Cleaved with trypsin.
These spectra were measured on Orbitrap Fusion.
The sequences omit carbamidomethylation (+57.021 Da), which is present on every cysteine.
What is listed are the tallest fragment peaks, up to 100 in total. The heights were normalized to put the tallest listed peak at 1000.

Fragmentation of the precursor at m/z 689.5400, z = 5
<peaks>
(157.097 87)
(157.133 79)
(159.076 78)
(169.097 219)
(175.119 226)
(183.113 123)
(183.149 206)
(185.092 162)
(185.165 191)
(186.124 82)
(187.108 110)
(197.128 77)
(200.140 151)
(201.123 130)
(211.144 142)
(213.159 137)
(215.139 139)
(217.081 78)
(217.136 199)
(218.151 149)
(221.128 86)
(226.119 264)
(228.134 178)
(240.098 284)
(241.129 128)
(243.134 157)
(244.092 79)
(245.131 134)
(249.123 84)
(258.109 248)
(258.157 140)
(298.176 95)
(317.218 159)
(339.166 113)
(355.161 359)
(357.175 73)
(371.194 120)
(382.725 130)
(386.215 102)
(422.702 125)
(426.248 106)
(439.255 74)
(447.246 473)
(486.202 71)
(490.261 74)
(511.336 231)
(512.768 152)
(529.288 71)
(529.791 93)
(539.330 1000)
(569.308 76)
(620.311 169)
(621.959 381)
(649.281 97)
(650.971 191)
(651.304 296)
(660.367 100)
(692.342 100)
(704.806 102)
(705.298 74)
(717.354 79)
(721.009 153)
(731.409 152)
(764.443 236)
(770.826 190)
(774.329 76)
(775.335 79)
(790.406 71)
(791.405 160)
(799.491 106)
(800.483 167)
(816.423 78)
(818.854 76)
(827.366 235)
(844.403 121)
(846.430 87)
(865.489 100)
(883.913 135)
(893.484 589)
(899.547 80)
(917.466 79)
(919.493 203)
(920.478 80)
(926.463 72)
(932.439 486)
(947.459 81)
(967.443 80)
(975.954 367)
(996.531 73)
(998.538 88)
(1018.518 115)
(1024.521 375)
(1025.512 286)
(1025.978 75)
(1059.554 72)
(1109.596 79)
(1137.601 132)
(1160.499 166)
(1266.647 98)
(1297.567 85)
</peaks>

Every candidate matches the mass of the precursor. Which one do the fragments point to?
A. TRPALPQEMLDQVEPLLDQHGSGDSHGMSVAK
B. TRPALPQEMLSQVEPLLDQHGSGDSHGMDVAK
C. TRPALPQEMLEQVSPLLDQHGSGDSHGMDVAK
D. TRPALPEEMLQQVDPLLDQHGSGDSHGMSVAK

C fits best. Matched ions (b and y): 14 for A, 24 for B, 27 for C and 10 for D.

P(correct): 0.99
Assigned peaks:
y2	218.15
y3	317.22
y6	620.31
y8	844.40
y8++	422.70
y12	1160.50
y13	1297.57
y13++	649.28
y15++	770.83
y16++	827.37
y17++	883.91
y18++	932.44
y18+++	621.96
y19++	975.95
y19+++	650.97
b2	258.16
b4	426.25
b5	539.33
b7	764.44
b7++	382.73
b8	893.48
b8++	447.25
b9	1024.52
b9++	512.77
b10	1137.60
b10++	569.31
b11	1266.65
y2-H2O	200.14
y2-NH3	201.12
y14-NH3++	704.81
y16-NH3++	818.85
y19-NH3++	967.44
b2-NH3	241.13
a5	511.34
a8	865.49
a9	996.53
internal SP-CO	157.10
internal PA	169.10
internal LP-CO	183.15
internal SP	185.09
internal VS	187.11
internal LP	211.14
internal LE-CO	215.14
internal ML-CO	217.14
internal PQ	226.12
internal QV	228.13
internal QE-H2O	240.10
internal LE	243.13
internal DQ	244.09
internal ML	245.13
internal QE	258.11
internal SPL	298.18
internal EQV-H2O	339.17
internal PQE	355.16
internal EQV	357.18
internal LEQ	371.19
internal PLLD	439.26
internal PQEM	486.20
y19+++ iso1	651.30